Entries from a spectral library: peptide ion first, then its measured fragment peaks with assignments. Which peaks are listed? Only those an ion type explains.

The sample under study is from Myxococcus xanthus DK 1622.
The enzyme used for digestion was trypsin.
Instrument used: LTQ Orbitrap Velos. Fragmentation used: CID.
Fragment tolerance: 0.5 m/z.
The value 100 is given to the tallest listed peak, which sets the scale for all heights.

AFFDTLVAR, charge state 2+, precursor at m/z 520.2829
mz:175.24 ab:5 [y1]
mz:191.20 ab:21 [a2]
mz:219.05 ab:23 [b2]
mz:246.21 ab:10 [y2]
mz:345.21 ab:21 [y3]
mz:366.13 ab:7 [b3]
mz:411.35 ab:11 [y7 2+]
mz:458.47 ab:13 [y4]
mz:463.30 ab:4 [b4-H2O]
mz:481.23 ab:7 [b4]
mz:511.20 ab:34 [prec-H2O 2+]
mz:559.37 ab:13 [y5]
mz:582.39 ab:10 [b5]
mz:656.35 ab:3 [y6-H2O]
mz:674.35 ab:30 [y6]
mz:677.26 ab:5 [b6-H2O]
mz:695.34 ab:15 [b6]
mz:794.37 ab:9 [b7]
mz:821.48 ab:100 [y7]
mz:822.38 ab:7 [y7 13C]
Posterior probability: 99%

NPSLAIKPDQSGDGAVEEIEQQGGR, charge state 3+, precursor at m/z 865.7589
mz:289.14 ab:15 [y3]
mz:483.22 ab:17 [b5]
mz:545.22 ab:24 [y5]
mz:596.40 ab:36 [b6]
mz:674.29 ab:75 [y6]
mz:726.55 ab:21 [b15 2+]
mz:776.33 ab:100 [b16 2+]
mz:787.35 ab:36 [y7]
mz:821.40 ab:19 [b8 or y16-H2O 2+]
mz:830.46 ab:22 [y16 2+]
mz:905.14 ab:28 [b18 2+]
mz:916.44 ab:38 [y8]
mz:917.42 ab:21 [y8 13C]
mz:1000.59 ab:14 [y19 2+]
mz:1026.06 ab:26 [b20 2+]
mz:1045.53 ab:60 [y9]
mz:1144.56 ab:17 [y10]
mz:1154.22 ab:41 [b22 2+]
mz:1182.78 ab:22 [b23 2+]
mz:1211.29 ab:20 [b24 2+]
Posterior probability: 99%

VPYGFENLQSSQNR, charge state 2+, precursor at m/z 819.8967
mz:289.34 ab:10 [y2]
mz:417.25 ab:20 [y3 or b4]
mz:504.24 ab:26 [y4]
mz:536.28 ab:11 [a5]
mz:591.29 ab:100 [y5]
mz:592.19 ab:15 [y5 13C]
mz:693.36 ab:18 [b6]
mz:719.32 ab:85 [y6]
mz:720.33 ab:17 [y6 13C]
mz:770.32 ab:76 [y13 2+]
mz:807.40 ab:11 [b7]
mz:832.44 ab:31 [y7]
mz:833.56 ab:13 [y7 13C]
mz:920.47 ab:14 [b8]
mz:946.55 ab:65 [y8]
mz:947.71 ab:31 [y8 13C]
mz:1031.45 ab:11 [b9-NH3]
mz:1048.67 ab:18 [b9]
mz:1049.73 ab:12 [b9 13C]
mz:1075.56 ab:53 [y9]
mz:1076.57 ab:34 [y9 13C]
mz:1135.60 ab:11 [b10]
mz:1222.65 ab:22 [y10 or b11]
mz:1279.77 ab:85 [y11]
mz:1280.81 ab:39 [y11 13C]
mz:1442.86 ab:33 [y12]
mz:1443.88 ab:24 [y12 13C]
Posterior probability: 99%

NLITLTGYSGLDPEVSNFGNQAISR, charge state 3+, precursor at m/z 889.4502
mz:341.37 ab:30 [b3]
mz:446.28 ab:31 [y4]
mz:538.34 ab:22 [b5-NH3]
mz:555.27 ab:51 [b5]
mz:638.44 ab:28 [b6-H2O]
mz:656.44 ab:40 [b6]
mz:710.08 ab:100 [y13 2+]
mz:745.43 ab:85 [y7]
mz:758.59 ab:24 [y14-H2O 2+]
mz:767.80 ab:19 [y14 2+]
mz:858.56 ab:31 [b8-H2O]
mz:876.63 ab:22 [b8]
mz:1006.42 ab:37 [y9 or y19 2+]
mz:1093.62 ab:58 [y10]
mz:1094.77 ab:28 [y10 13C]
mz:1113.45 ab:20 [y21 2+]
mz:1133.64 ab:35 [b11]
mz:1146.84 ab:44 [b22 2+]
mz:1163.92 ab:42 [y22 2+]
mz:1203.31 ab:57 [b23 2+]
mz:1248.71 ab:46 [b12]
mz:1418.85 ab:23 [y13]
Posterior probability: 99%

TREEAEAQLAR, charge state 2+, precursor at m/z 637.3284
mz:241.25 ab:21 [b2-NH3]
mz:246.22 ab:10 [y2]
mz:258.15 ab:12 [b2]
mz:342.22 ab:9 [y3-NH3]
mz:387.25 ab:9 [b3]
mz:458.26 ab:12 [b8 2+]
mz:487.41 ab:17 [y4]
mz:488.28 ab:21 [a4]
mz:516.29 ab:40 [b4]
mz:558.32 ab:91 [y5]
mz:559.35 ab:26 [y5 13C]
mz:587.34 ab:28 [b5]
mz:628.39 ab:100 [prec-H2O 2+]
mz:687.39 ab:32 [y6]
mz:688.36 ab:12 [y6 13C]
mz:716.30 ab:69 [b6]
mz:717.44 ab:29 [b6 13C]
mz:740.45 ab:9 [y7-H2O]
mz:758.40 ab:74 [y7]
mz:759.40 ab:33 [y7 13C]
mz:787.52 ab:21 [b7]
mz:887.47 ab:50 [y8]
mz:888.40 ab:23 [y8 13C]
mz:915.53 ab:50 [b8]
mz:916.40 ab:18 [b8 13C]
mz:1016.47 ab:81 [y9]
mz:1017.52 ab:45 [y9 13C]
mz:1028.65 ab:35 [b9]
mz:1029.50 ab:18 [b9 13C]
mz:1099.57 ab:44 [b10]
mz:1100.57 ab:23 [b10 13C]
Posterior probability: 99%

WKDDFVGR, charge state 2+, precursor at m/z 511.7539
mz:232.08 ab:6 [y2]
mz:298.10 ab:36 [b2-NH3]
mz:315.21 ab:10 [b2]
mz:331.17 ab:4 [y3]
mz:413.10 ab:3 [b3-NH3]
mz:418.67 ab:10 [y7 2+]
mz:430.19 ab:7 [b3]
mz:431.21 ab:3 [b3 13C]
mz:478.29 ab:19 [y4]
mz:479.22 ab:5 [y4 13C]
mz:503.05 ab:79 [prec-H2O 2+]
mz:545.27 ab:10 [b4]
mz:546.24 ab:3 [b4 13C]
mz:593.32 ab:13 [y5]
mz:594.31 ab:4 [y5 13C]
mz:708.34 ab:100 [y6]
mz:709.32 ab:30 [y6 13C]
mz:791.45 ab:3 [b6]
mz:836.40 ab:10 [y7]
mz:848.38 ab:5 [b7]
Posterior probability: 99%